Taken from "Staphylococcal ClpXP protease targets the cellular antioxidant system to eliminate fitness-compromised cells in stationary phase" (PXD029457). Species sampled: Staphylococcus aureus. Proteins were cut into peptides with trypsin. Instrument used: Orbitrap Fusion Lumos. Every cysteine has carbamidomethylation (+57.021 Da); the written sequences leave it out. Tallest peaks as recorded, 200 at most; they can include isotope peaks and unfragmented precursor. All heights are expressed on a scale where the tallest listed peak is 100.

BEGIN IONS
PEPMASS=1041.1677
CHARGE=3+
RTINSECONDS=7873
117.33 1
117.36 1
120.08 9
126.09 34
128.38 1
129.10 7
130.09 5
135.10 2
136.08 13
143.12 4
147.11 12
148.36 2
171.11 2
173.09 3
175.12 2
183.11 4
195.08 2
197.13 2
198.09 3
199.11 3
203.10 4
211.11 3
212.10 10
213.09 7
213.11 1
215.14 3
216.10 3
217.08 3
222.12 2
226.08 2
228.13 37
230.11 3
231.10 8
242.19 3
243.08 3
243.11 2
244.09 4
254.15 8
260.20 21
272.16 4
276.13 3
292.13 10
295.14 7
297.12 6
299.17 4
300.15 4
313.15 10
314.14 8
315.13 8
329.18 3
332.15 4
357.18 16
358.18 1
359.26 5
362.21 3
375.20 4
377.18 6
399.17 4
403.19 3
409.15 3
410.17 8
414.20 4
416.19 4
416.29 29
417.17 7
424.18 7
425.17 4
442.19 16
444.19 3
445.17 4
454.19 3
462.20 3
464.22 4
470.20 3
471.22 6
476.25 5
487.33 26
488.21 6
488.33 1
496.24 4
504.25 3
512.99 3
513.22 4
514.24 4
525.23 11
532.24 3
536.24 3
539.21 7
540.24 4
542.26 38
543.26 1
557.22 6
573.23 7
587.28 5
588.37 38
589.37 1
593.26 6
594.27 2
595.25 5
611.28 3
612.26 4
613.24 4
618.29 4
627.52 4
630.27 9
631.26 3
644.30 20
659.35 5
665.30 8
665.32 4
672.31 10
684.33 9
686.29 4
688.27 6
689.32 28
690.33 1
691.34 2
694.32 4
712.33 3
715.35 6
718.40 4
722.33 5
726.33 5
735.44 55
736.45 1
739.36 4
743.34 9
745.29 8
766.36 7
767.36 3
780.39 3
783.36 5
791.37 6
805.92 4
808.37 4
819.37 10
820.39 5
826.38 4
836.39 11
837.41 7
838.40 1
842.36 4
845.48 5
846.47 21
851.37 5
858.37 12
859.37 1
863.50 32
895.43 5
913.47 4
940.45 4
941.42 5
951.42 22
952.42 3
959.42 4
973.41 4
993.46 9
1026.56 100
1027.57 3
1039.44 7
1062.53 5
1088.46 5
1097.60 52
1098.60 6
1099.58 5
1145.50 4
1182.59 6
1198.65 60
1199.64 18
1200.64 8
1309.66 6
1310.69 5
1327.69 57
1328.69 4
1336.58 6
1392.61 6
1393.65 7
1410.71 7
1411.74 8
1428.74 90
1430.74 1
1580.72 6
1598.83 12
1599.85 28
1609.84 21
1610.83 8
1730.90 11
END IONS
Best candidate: GK(+42.01)ENAFFDPNTEMGLTETAYQFTAGVLK - highly likely
Mods: acetylation on K2 | Precursor mass error: +2.0 ppm | Share of listed intensity explained: 67% | Bonds covered: 22 of 27 | Neutral mass: 3120.481 Da
Assigned peaks: 120.08 = imm(F), 126.09 = imm(K(ac)-NH3), 129.10 = y1-H2O, 130.09 = y1-NH3, 136.08 = imm(Y), 143.12 = imm(K(ac)), 147.11 = y1, 171.11 = int(GL), 173.09 = int(TA), 197.13 = int(LT-H2O), 198.09 = int(NT-H2O), 203.10 = int(TE-CO), 211.11 = b2-NH3, 212.10 = int(PN), 213.09 = int(DP), 213.11 = int(PN) iso1, 215.14 = int(LT), 216.10 = int(NT), 226.08 = int(EN-H2O), 228.13 = b2, 230.11 = int(TAG), 231.10 = int(TE), 242.19 = y2-H2O, 244.09 = int(EN), 254.15 = int(GLT-H2O), 260.20 = y2, 272.16 = int(GLT), 276.13 = int(QF), 292.13 = int(YQ), 295.14 = int(PNT-H2O), 297.12 = int(ENA-H2O), 300.15 = int(K(+42.01)E), 313.15 = int(PNT), 314.14 = int(TET-H2O), 315.13 = int(ENA), 329.18 = a3, 332.15 = int(TET), 357.18 = b3, 358.18 = b3 iso1, 359.26 = y3, 377.18 = int(QFT), 414.20 = int(K(+42.01)EN), 416.29 = y4, 442.19 = int(PNTE), 454.19 = b4-NH3, 462.20 = int(ENAF), 464.22 = int(TAYQ), 471.22 = b4, 487.33 = y5, 488.33 = y5 iso1, 525.23 = b5-NH3, 542.26 = b5, 543.26 = b5 iso1, 573.23 = int(PNTEM), 588.37 = y6, 589.37 = y6 iso1, 672.31 = b6-NH3, 689.32 = b6, 690.33 = b6 iso1, 735.44 = y7, 736.45 = y7 iso1, 819.37 = b7-NH3, 836.39 = b7, 846.47 = y8-NH3, 863.50 = y8, 951.42 = b8, 952.42 = b8 iso1, 1026.56 = y9, 1027.57 = y9 iso1, 1097.60 = y10, 1098.60 = y10 iso1, 1145.50 = b10-NH3, 1198.65 = y11, 1199.64 = y11 iso1, 1200.64 = y11 iso2, 1327.69 = y12, 1328.69 = y12 iso1, 1392.61 = b12, 1410.71 = y13-H2O, 1428.74 = y13, 1598.83 = y15